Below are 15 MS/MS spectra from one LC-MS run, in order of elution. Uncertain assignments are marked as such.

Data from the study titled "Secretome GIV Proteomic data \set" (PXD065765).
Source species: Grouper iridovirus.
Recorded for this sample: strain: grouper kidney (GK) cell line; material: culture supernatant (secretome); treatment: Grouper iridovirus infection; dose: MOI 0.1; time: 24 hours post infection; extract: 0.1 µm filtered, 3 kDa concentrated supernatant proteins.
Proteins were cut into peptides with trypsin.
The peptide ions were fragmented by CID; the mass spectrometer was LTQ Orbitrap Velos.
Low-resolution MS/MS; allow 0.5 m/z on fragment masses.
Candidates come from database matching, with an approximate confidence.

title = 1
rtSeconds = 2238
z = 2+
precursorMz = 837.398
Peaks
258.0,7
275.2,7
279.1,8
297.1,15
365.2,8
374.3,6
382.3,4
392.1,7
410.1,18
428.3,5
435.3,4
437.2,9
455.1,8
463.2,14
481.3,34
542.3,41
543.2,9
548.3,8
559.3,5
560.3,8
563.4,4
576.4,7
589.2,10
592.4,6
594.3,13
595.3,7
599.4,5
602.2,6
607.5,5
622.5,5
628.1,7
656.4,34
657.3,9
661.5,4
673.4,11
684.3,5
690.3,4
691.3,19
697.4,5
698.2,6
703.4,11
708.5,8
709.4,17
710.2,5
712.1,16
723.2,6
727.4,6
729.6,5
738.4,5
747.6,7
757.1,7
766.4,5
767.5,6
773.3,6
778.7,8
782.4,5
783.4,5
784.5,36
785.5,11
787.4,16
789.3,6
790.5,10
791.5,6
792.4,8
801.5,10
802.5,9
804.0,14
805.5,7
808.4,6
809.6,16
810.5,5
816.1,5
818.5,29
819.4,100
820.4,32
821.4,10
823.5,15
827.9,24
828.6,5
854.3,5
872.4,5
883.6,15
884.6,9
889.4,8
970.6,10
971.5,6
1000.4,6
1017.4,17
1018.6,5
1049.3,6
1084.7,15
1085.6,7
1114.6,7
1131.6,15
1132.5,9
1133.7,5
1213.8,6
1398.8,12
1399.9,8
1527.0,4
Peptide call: AAADMENSVQNPAVQK isolated at M+1
Probability correct: 99%
Other possibilities: none in contention
Matched peaks:
y2 275.2
y3 374.3
y4-NH3 428.3
y5 542.3
y5 M+1 543.2
b6 589.2
y11++ 607.5
y6 656.4
y6 M+1 657.3
b7 703.4
y7-NH3 767.5
b8-NH3 773.3
y7 784.5
y7 M+1 785.5
b8 790.5
b8 M+1 791.5
y15++ 801.5
parent-H2O++ 827.9
b9-NH3 872.4
y8 883.6
y8 M+1 884.6
b9 889.4
y9 970.6
y9 M+1 971.5
b10-NH3 1000.4
b10 1017.4
b10 M+1 1018.6
y10 1084.7
y10 M+1 1085.6
b11-NH3 1114.6
b11 1131.6
b11 M+1 1132.5
y11 1213.8
b14 1398.8
b14 M+1 1399.9

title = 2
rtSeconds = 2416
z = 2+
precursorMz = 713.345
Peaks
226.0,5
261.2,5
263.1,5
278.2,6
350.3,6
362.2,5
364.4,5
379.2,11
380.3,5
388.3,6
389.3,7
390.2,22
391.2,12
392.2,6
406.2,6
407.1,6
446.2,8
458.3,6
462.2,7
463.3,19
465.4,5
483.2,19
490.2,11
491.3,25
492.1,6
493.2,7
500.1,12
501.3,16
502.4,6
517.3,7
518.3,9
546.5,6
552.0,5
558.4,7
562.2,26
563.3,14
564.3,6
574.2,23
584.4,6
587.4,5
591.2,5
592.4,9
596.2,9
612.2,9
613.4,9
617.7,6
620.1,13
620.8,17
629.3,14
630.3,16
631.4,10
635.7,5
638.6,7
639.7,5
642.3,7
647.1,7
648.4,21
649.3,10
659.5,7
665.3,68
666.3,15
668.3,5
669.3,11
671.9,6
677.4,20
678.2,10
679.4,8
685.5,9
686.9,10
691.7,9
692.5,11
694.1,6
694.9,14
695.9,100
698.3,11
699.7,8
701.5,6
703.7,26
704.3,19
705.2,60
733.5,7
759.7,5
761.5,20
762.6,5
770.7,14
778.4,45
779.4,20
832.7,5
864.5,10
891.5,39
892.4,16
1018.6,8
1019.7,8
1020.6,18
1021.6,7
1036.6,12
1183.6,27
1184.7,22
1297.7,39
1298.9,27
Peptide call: KNYELLCGDNTR
Probability correct: 99%
Other possibilities: none in contention
Matched peaks:
b3-H2O 388.3
b3-NH3 389.3
y3 or y7++ 390.2
b3 406.2
y8++ 446.2
b4-H2O 517.3
b4-NH3 518.3
y5 562.2
y10++ 592.4
b5-H2O 630.3
b5 648.4
b5 M+1 649.3
y6 665.3
y6 M+1 666.3
parent-H2O++ 704.3
a6 733.5
b6 761.5
b6 M+1 762.6
y7 778.4
y7 M+1 779.4
b7 864.5
y8 891.5
y8 M+1 892.4
b9-H2O 1018.6
y9 1020.6
y9 M+1 1021.6
b9 1036.6
y10 1183.6
y10 M+1 1184.7
y11 1297.7

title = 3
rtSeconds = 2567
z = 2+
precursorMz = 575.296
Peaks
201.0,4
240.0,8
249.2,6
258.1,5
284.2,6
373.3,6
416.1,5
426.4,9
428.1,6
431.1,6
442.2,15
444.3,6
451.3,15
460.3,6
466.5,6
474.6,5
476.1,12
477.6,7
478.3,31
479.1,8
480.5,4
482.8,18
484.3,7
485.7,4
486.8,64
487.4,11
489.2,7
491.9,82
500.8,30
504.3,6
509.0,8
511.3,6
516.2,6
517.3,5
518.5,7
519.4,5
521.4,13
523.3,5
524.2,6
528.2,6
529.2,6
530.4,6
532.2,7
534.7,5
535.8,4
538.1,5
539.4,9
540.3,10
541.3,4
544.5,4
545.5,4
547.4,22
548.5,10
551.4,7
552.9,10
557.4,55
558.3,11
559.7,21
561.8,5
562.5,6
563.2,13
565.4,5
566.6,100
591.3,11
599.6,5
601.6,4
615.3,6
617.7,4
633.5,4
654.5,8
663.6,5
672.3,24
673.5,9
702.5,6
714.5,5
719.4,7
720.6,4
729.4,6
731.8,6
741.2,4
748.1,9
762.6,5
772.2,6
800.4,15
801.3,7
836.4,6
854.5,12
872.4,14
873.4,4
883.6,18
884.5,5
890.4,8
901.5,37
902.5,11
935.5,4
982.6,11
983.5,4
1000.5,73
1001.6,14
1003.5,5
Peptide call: ATEEQLKTVM
Probability correct: 99%
Other possibilities: none in contention
Matched peaks:
y2 249.2
b3-H2O 284.2
b4 431.1
b8++ 451.3
y4-H2O 460.3
y4 478.3
y4 M+1 479.1
b9++ 500.8
parent-H2O++ 566.6
y5 591.3
b6 672.3
b6 M+1 673.5
y6 719.4
b7 800.4
b7 M+1 801.3
b8 901.5
b8 M+1 902.5
b9-H2O 982.6
b9 1000.5
b9 M+1 1001.6

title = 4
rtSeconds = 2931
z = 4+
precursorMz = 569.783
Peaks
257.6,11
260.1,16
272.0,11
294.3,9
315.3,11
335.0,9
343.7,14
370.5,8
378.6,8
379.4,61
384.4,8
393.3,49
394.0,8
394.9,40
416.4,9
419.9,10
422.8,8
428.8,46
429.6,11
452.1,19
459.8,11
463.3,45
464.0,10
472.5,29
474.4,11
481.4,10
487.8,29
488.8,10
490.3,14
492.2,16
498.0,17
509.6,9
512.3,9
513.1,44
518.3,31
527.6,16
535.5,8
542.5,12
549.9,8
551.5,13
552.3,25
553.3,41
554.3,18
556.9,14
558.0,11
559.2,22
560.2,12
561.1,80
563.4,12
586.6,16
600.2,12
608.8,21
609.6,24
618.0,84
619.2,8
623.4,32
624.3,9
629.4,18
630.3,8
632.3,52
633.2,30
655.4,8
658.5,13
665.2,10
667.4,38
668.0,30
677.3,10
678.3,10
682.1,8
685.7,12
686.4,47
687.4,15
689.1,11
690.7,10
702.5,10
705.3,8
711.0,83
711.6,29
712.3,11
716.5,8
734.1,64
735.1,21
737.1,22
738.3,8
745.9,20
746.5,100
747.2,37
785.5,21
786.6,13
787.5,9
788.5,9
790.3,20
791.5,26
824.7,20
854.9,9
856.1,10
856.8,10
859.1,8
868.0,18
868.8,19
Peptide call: RHTFSGVASVESSSGEAFHVGK
Probability correct: 99%
Other possibilities: none in contention
Matched peaks:
b7++ 393.3
b8++ 428.8
y17+++ 549.9
y11++ 553.3
y12++ 618.0
b5 629.4
b5 M+1 630.3
y13++ 667.4
b6 686.4
b6 M+1 687.4
y14++ 711.0
y15++ 746.5
b7 785.5
b7 M+1 786.6
y17++ 824.7
y18++ 868.0

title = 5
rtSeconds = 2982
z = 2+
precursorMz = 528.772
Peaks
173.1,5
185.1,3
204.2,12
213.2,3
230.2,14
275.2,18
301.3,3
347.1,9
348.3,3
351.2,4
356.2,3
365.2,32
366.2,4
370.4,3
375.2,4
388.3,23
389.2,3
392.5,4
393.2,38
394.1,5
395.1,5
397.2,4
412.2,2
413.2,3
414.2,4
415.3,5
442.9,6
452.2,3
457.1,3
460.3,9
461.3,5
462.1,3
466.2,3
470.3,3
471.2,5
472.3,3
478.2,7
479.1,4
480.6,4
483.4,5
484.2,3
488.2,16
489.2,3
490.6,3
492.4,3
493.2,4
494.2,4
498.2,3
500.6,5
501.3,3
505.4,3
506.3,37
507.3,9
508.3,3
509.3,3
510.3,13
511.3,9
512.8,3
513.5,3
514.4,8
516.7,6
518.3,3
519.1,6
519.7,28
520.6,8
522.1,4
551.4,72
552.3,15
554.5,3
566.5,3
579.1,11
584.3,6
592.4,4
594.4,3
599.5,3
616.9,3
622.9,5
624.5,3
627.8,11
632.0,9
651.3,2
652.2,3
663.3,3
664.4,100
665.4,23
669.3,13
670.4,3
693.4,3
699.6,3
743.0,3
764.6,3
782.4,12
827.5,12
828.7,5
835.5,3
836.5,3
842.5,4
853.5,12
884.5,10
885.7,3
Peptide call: DGGYLYIAGK
Probability correct: 99%
Other possibilities: none in contention
Matched peaks:
b2 173.1
y2 204.2
b3 230.2
y3 275.2
a4 365.2
b4-H2O 375.2
y4 388.3
y4 M+1 389.2
b4 393.2
b4 M+1 394.1
b5-H2O 488.2
b5-H2O M+1 489.2
b5 506.3
b5 M+1 507.3
parent-H2O++ 519.7
y5 551.4
y5 M+1 552.3
b6-H2O 651.3
y6 664.4
y6 M+1 665.4
b6 669.3
b6 M+1 670.4
b7 782.4
y7 827.5
y7 M+1 828.7
b8-H2O 835.5
b8 853.5
y8 884.5
y8 M+1 885.7

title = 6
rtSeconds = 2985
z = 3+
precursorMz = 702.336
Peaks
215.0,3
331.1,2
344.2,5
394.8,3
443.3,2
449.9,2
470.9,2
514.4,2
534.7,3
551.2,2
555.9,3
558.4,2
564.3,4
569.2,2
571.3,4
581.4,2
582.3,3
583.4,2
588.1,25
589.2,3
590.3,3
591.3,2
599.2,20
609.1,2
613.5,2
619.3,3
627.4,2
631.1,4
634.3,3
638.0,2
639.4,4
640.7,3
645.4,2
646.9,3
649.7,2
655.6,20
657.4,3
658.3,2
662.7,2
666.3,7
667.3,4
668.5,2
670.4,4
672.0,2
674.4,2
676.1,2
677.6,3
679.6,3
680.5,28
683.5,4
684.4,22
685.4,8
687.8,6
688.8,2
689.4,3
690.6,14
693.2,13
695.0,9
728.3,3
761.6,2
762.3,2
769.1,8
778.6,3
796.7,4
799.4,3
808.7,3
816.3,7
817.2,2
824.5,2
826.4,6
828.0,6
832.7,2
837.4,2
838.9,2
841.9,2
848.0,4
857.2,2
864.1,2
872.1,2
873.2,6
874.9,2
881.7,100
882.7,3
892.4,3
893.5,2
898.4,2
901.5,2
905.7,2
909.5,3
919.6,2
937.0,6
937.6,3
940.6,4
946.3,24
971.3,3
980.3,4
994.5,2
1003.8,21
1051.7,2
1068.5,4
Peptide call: VDEPQNLIKQNC(cam)DQFEK
Probability correct: 99%
Other possibilities: none in contention
Matched peaks:
b3 344.2
y8++ 534.7
y14+++ 588.1
y9++ 599.2
y10++ 655.6
y12++ or b13-H2O++ 769.1
y6 826.4
b14++ 841.9
y14++ 881.7
b8 909.5
y15++ 946.3
y16++ 1003.8
y8 1068.5

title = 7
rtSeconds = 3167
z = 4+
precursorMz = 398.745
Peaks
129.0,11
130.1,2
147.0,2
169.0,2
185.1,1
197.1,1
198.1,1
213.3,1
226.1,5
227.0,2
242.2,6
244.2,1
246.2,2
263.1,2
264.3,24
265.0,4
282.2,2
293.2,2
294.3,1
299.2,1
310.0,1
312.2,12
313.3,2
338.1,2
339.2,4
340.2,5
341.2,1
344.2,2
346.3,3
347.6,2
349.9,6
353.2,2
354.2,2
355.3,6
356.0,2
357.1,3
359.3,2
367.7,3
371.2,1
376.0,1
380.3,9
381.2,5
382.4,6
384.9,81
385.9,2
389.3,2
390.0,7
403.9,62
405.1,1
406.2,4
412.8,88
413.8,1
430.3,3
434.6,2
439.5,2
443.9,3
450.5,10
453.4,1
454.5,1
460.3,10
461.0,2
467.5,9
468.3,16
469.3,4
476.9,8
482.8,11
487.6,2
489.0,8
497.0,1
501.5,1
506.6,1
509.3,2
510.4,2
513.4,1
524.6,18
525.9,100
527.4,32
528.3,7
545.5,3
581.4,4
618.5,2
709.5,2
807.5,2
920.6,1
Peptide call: QDIPVRDLKPAIVK
Probability correct: 99%
Other possibilities: none in contention
Matched peaks:
y1-H2O 129.0
y1 147.0
b2-H2O 226.1
y5++ 264.3
b3-H2O 339.2
b3-NH3 340.2
b3 357.1
y3 359.3
y10+++ 380.3
y7++ 384.9
b7-H2O++ 403.9
b7++ or y11+++ 412.8
y4 430.3
y12+++ 450.5
b8-H2O++ 460.3
b13+++ or y13-H2O+++ 482.8
y5-H2O 509.3
b9-H2O++ 524.6
y5 527.4
y5 M+1 528.3
b6 709.5

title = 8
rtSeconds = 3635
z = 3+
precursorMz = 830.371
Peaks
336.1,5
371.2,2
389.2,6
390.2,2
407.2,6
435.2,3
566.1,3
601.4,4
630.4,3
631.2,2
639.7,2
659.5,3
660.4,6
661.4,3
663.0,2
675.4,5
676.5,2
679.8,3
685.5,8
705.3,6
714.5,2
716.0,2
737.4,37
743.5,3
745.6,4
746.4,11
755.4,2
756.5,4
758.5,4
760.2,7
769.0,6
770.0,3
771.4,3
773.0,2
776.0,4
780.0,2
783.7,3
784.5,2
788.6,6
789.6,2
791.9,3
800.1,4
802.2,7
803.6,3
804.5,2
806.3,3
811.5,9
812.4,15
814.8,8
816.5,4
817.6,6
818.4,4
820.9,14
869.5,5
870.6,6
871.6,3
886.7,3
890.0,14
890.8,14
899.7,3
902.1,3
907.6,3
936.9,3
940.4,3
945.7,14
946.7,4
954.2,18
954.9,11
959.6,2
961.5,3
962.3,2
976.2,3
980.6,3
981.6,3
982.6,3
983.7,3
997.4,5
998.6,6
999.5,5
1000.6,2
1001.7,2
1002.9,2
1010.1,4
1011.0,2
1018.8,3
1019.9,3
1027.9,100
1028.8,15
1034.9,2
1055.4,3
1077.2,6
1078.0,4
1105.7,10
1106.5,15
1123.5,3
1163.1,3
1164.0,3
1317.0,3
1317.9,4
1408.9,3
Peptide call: YN(deam)GVFQEC(cam)C(cam)QAEDKGAC(cam)LLPK isolated at M+1
Probability correct: 85%
Other possibilities: none in contention
Matched peaks:
b3 336.1
b4 435.2
y5 630.4
y17+++ 685.5
y19+++ 737.4
y7 758.5
a7 811.5
y15++ 890.0
y16-NH3++ 945.7
y16++ 954.2
y17++ 1027.9
y19++ 1105.7

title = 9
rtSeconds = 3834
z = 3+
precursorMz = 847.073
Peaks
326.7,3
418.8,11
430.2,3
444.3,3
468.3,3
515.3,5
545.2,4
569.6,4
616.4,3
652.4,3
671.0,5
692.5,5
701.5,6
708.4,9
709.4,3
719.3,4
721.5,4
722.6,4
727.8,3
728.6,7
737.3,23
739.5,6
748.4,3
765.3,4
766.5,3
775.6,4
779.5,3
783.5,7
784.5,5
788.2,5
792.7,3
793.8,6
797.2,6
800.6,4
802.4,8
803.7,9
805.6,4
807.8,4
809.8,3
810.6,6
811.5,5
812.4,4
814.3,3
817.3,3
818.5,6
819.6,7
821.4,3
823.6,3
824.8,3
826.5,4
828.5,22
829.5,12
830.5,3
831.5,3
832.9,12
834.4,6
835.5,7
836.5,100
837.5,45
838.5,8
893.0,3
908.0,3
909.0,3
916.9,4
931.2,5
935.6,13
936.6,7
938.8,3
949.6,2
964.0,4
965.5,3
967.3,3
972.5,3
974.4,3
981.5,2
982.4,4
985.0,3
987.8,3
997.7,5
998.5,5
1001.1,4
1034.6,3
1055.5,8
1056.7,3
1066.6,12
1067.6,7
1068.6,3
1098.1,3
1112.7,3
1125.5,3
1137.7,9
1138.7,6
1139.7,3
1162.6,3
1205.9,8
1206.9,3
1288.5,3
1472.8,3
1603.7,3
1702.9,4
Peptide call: KSVDDYQEC(cam)YLAMVPSHAVVAR isolated at M+1
Probability correct: 30%
Other possibilities: none in contention
Matched peaks:
b7++ or y8++ 418.8
y4 444.3
y5 515.3
b5 545.2
y6 652.4
b6 708.4
b6 M+1 709.4
y7-H2O 721.5
y7 739.5
b13++ 802.4
y8 836.5
y8 M+1 837.5
y9 935.6
y9 M+1 936.6
b8 965.5
y17++ 997.7
y10 1066.6
y10 M+1 1067.6
y19++ 1112.7
b9 1125.5
y11 1137.7
y11 M+1 1138.7
y21++ 1205.9
b10 1288.5
b12 1472.8
b13 1603.7

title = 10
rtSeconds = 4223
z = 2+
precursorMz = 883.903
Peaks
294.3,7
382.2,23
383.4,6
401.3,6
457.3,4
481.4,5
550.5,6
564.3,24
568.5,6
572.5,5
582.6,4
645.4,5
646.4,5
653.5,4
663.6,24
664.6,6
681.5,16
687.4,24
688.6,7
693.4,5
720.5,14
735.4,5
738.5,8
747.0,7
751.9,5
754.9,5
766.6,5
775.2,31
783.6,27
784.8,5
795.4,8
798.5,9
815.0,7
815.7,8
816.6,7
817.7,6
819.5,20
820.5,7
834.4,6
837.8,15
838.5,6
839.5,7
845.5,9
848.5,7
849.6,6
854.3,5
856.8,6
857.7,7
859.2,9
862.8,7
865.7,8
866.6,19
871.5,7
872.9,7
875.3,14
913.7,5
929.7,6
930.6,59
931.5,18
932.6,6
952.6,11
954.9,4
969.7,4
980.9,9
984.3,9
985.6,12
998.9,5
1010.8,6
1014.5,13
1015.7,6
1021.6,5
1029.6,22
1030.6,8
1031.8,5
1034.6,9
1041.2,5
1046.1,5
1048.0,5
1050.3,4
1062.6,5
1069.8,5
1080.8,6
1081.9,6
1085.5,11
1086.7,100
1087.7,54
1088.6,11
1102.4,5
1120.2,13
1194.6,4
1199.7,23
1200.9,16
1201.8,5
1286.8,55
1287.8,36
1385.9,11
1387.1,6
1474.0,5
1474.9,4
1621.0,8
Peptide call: SMYVSLGVDQN(deam)DYFK
Probability correct: 90%
Other possibilities: none in contention
Matched peaks:
y2 294.3
b3 382.2
b3 M+1 383.4
y3 457.3
b4 481.4
b5-H2O 550.5
b5 568.5
y4 572.5
a6 653.5
b6-H2O 663.6
b6-H2O M+1 664.6
b6 681.5
y5 687.4
y5 M+1 688.6
b7-H2O 720.5
b7 738.5
y13++ 775.2
y6-NH3 798.5
y6 815.7
b8-H2O 819.5
b8-H2O M+1 820.5
parent-H2O++ 875.3
y7 930.6
y7 M+1 931.5
b9 952.6
y8 1029.6
y8 M+1 1030.6
b10-H2O 1062.6
b10 1080.8
y9 1086.7
y9 M+1 1087.7
y10 1199.7
y10 M+1 1200.9
y11 1286.8
y11 M+1 1287.8
y12 1385.9
b14 1621.0

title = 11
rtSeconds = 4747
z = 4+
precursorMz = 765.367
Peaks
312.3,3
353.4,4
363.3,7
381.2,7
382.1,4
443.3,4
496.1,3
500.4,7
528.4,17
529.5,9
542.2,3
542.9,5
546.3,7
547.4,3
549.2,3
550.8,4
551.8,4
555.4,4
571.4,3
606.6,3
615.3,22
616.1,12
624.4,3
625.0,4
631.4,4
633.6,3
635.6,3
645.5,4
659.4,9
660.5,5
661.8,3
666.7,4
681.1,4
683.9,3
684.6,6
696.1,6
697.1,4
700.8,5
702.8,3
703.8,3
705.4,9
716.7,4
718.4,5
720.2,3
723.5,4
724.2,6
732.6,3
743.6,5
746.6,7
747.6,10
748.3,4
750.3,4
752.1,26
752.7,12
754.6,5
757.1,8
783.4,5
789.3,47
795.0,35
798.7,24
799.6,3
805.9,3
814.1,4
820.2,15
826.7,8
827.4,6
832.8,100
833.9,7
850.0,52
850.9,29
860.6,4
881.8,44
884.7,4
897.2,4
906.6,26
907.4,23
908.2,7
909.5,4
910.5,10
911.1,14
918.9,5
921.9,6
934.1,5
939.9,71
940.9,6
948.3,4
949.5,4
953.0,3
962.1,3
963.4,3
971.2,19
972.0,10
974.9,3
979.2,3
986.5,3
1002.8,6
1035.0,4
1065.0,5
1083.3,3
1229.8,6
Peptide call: ELSSFIQKGQELCADYSENTFTEYKK
Probability correct: 99%
Other possibilities: none in contention
Matched peaks:
b6-H2O 659.4
b6-H2O M+1 660.5
y11++ 705.4
y19+++ 752.1
y20+++ 795.0
y13++ 798.7
y21+++ 832.8
y14++ 850.0
y22+++ 881.8
y15++ 906.6
y23+++ 910.5
y24+++ 939.9
y16++ 971.2

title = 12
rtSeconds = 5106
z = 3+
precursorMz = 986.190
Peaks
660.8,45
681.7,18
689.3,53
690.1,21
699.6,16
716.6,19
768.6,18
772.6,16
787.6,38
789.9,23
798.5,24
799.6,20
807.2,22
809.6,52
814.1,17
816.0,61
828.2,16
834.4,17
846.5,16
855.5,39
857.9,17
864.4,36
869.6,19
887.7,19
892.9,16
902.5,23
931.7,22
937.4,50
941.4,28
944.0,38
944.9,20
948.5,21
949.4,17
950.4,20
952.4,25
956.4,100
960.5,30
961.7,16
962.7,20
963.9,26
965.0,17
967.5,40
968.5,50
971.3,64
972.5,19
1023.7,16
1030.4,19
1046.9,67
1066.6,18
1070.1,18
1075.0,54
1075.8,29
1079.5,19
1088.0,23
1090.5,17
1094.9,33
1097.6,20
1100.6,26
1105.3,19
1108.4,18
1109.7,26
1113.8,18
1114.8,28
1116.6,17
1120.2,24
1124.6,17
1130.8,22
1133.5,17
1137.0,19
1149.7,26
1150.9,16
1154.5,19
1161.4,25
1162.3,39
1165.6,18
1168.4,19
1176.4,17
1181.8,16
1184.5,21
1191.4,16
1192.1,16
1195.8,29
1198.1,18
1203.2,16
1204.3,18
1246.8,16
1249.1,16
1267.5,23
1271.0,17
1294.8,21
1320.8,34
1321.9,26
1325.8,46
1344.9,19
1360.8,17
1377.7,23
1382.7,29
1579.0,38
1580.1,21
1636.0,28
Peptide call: GPIGPQGSLGPPGPLGPVGPPGLTGPPGSMGPR isolated at M+1
Probability correct: 90%
Other possibilities: none in contention
Matched peaks:
y17++ 787.6
y8 798.5
b19-H2O++ 809.6
y18++ 816.0
b10-H2O 846.5
y9 855.5
b22++ 944.0
y10 956.4
y23++ 1046.9
y24++ 1075.0
y12-NH3 1109.7
y14 1320.8
y14 M+1 1321.9
b15 1325.8
y30++ 1344.9
y15-NH3 1360.8
y15 1377.7
b18 1579.0
b18 M+1 1580.1
b19 1636.0

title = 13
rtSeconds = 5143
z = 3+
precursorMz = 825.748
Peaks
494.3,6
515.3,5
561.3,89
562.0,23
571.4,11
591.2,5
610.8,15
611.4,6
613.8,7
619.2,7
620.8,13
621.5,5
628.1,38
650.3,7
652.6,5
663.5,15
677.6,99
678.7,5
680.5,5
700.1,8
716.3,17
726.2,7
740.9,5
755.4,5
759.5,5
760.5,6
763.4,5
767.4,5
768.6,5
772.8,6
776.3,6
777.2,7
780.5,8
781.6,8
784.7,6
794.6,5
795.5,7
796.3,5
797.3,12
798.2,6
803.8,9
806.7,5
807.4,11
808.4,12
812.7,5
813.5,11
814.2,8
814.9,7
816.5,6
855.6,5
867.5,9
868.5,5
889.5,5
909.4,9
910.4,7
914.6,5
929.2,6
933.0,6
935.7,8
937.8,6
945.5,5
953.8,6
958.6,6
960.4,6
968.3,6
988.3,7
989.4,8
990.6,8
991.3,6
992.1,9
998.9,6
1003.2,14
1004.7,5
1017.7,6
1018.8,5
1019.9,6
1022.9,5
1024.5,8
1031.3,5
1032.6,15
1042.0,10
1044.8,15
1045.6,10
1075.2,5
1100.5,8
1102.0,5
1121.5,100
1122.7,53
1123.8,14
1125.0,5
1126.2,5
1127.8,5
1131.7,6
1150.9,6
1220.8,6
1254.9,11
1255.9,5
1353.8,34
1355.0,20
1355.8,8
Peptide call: GYGDPIRGDLPIVPDDGGWFATR isolated at M+1
Probability correct: 99%
Other possibilities: none in contention
Matched peaks:
y4 494.3
y10++ 561.3
b11++ 571.4
y11++ 610.8
b12++ 628.1
y5-NH3 663.5
b13++ 677.6
y5 680.5
y13++ 716.3
b7 759.5
y7 794.6
b8 816.5
y8 909.4
y8 M+1 910.4
y9 1024.5
y19++ 1042.0
b10 1044.8
y10 1121.5
y10 M+1 1122.7
y11 1220.8
b12 1254.9
b12 M+1 1255.9
b13 1353.8
b13 M+1 1355.0

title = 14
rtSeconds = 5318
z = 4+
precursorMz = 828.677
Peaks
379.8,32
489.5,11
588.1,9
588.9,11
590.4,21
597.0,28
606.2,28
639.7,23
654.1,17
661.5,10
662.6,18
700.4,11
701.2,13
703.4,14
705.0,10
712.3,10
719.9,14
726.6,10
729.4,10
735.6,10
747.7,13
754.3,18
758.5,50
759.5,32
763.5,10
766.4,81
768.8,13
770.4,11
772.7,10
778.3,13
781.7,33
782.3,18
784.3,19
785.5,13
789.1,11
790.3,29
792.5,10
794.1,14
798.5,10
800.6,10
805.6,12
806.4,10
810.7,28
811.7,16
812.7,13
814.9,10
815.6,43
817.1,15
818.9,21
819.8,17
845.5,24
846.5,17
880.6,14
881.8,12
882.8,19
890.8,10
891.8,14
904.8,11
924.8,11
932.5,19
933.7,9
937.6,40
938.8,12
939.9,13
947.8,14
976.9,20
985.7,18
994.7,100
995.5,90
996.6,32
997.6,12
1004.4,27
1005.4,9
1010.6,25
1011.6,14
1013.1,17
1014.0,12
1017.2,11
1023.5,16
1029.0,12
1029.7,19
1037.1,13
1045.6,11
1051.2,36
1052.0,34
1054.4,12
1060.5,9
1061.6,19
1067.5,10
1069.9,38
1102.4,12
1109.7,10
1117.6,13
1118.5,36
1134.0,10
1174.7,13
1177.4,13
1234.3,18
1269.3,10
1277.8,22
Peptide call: IITHPNFN(deam)GNTLDN(deam)DIMLIKLSSPATLNSR
Probability correct: 70%
Other possibilities: IITHPN(deam)FNGNTLDN(deam)DIMLIKLSSPATLNSR (confidence 10%); IITHPNFN(deam)GN(deam)TLDNDIMLIKLSSPATLNSR (confidence 5%)
The site of the modification is ambiguous.
Matched peaks (first sequence):
y7++ 379.8
y5 590.4
y6 661.5
y7 758.5
y8 845.5
y8 M+1 846.5
y9 932.5
y9 M+1 933.7
y17++ 937.6
b9 or y18++ 995.5
y10 1045.6
b19++ 1069.9
y20++ 1102.4
b22++ 1234.3
b23++ 1277.8

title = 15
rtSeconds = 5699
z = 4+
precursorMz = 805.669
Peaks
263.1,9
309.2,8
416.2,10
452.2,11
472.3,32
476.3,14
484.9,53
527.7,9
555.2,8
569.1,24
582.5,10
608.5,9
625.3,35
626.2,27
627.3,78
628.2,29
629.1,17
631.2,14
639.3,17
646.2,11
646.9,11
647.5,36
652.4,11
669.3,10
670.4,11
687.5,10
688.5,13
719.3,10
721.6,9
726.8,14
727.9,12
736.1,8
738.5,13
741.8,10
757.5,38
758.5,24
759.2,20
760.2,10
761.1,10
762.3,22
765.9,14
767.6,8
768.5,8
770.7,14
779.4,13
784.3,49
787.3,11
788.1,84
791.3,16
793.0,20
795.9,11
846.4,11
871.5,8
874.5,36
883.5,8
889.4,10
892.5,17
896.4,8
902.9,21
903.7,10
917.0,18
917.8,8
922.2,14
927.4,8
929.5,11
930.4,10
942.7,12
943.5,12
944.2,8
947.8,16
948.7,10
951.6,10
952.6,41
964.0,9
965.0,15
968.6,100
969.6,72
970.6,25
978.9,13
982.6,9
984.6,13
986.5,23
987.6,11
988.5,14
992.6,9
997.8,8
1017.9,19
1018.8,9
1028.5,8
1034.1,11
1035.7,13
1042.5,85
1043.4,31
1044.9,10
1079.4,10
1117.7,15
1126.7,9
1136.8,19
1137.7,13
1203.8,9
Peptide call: APSAEVEMTAYVILAHVTAQ(deam)PAPNPEDLKR
Probability correct: 65%
Other possibilities: APSAEVEMTAYVILAHVTAQPAPNPEDLKR isolated at M+1 (confidence 15%)
A deamidated peptide is hard to tell from a heavier isotope of the unmodified one.
Matched peaks (first sequence):
b4-H2O 309.2
y3 416.2
y8++ 484.9
b6 555.2
y6 757.5
y7 871.5
y17++ 929.5
b18++ 942.7
y8 968.6
y8 M+1 969.6
y19++ 1035.7
b20++ 1042.5
b22++ 1126.7
y10 1136.8
y10 M+1 1137.7